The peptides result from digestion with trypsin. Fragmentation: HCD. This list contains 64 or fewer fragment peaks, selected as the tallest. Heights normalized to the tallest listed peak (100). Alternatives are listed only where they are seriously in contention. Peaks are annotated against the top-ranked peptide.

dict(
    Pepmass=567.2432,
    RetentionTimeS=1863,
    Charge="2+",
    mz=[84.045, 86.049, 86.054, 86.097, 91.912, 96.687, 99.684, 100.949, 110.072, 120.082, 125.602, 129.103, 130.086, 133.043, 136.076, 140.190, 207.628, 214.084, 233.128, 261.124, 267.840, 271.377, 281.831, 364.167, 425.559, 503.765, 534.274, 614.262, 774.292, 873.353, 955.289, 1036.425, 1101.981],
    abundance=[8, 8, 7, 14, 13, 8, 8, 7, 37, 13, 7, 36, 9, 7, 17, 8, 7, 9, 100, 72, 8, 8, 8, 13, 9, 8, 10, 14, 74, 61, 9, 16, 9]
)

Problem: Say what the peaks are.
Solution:
* 364.167 = y3 +C[Carbamidomethyl]GK
* 614.262 = y5 +SY
* 774.292 = y6 +C[Carbamidomethyl]
* 873.353 = y7 +V
* 1036.425 = y8 +Y
* 261.124 = b2 +PY
* 129.103 = y1-H2O
* 130.086 = y1-NH3
* 233.128 = a2
* 133.043 = immonium C(cam)
* 136.076 = immonium Y

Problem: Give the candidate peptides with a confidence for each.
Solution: PYVC[Carbamidomethyl]SYC[Carbamidomethyl]GK
Match confidence: 0.99

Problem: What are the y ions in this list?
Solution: y3, y5, y6, y7 and y8.

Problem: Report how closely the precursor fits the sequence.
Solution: +3.3 ppm, based on a calculated m/z of 567.2414.

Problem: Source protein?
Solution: Zinc finger protein 623 (ZNF623, O75123), residues 458 to 466.